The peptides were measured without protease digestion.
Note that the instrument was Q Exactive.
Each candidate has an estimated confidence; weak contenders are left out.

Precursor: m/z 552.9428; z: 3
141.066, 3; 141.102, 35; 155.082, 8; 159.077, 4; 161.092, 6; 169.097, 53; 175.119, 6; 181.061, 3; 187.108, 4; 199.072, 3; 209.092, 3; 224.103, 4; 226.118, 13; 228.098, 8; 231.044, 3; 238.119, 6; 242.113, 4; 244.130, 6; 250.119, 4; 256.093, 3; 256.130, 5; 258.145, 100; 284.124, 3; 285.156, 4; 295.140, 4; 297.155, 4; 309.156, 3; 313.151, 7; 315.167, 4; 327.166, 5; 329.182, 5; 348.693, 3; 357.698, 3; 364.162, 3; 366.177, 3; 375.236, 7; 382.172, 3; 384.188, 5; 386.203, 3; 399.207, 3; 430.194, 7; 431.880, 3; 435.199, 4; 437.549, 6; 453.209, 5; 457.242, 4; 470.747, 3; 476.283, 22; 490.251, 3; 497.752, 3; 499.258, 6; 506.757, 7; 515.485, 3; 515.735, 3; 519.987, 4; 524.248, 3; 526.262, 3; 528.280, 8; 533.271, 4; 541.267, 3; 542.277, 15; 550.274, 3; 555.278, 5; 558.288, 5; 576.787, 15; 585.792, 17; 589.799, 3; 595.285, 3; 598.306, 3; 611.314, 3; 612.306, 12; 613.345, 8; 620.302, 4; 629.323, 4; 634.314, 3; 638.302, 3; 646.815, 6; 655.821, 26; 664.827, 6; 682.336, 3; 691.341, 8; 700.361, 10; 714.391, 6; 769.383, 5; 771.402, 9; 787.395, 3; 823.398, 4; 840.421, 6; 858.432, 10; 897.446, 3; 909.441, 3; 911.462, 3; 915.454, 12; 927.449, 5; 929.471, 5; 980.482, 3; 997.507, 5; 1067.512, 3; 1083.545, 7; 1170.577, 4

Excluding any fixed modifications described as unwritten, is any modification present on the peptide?
Modifications to report: none.

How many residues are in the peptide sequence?
A total of 19 residues.

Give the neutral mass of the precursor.
With 1.00728 as the proton mass, (m/z − 1.00728) × 3 = 1655.807 Da.

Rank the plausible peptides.
DKADKAAASGPASASAPAA
How sure: near certain, 99%

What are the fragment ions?
internal AS-H2O 141.07, internal PA-CO 141.10, internal GP 155.08, internal AS 159.08, y2 161.09, internal PA 169.10, internal SGP-H2O 224.10, b2-H2O 226.12, internal PAS-H2O 238.12, internal SGP 242.11, b2 244.13, internal PAS 256.13, y3 258.15, b3-H2O 297.16, internal ASGP 313.15, b3 315.17, internal PASA 327.17, y4 329.18, b8 2+ 386.20, b4 430.19, b11-H2O 2+ 497.75, b11 2+ 506.76, b12-H2O 2+ 533.27, b5-NH3 541.27, b12 2+ 542.28, b5 558.29, b13-H2O 2+ 576.79, b13 2+ 585.79, b6-H2O 611.31, b6 629.32, b15-H2O 2+ 655.82, b15 2+ 664.83, b16-H2O 2+ 691.34, b7 700.36, b8 771.40, b9-H2O 840.42, b9 858.43, b10-H2O 897.45, b10 915.45, b12 1083.55, b13 1170.58

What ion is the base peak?
m/z 258.145 corresponds to y3, i.e. the last 3 residues (PAA), charge 1+.

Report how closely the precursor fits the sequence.
From the calculated m/z, 552.9444, an error of -3.0 ppm follows.

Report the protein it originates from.
Integral membrane protein 2C (Itm2c, Q91VK4, Mus musculus), residues 16 to 34.

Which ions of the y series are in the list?
y2, y3 and y4.